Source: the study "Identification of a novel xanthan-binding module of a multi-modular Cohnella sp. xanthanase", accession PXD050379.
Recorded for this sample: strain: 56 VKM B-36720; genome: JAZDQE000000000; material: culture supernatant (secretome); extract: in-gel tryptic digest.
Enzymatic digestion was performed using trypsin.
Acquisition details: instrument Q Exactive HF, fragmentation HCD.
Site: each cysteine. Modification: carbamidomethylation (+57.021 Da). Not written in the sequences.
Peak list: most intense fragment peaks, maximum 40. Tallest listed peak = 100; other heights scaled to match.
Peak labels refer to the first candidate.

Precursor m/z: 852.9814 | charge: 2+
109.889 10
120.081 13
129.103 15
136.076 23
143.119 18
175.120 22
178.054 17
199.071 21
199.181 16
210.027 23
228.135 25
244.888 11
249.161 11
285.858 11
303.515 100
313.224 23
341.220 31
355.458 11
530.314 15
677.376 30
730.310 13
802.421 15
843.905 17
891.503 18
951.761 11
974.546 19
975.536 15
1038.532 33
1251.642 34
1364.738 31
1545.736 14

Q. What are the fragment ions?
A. 120.08 is Imm-F; 143.12 is a2; 175.12 is y1; 228.14 is b3; 313.22 is a4; 341.22 is b4; 530.31 is y6; 677.38 is y7; 891.50 is y9; 974.55 is y10-CH4SO; 1038.53 is y10; 1251.64 is y12; 1364.74 is y13

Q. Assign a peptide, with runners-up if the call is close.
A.
* GLGILNVM(+15.99)TLFGAGAVR, near certain

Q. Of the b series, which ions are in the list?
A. b3 and b4.

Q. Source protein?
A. HPr kinase/phosphorylase (hprK, A0ABT6TPQ3, Cohnella hashimotonis), residues 206 to 222.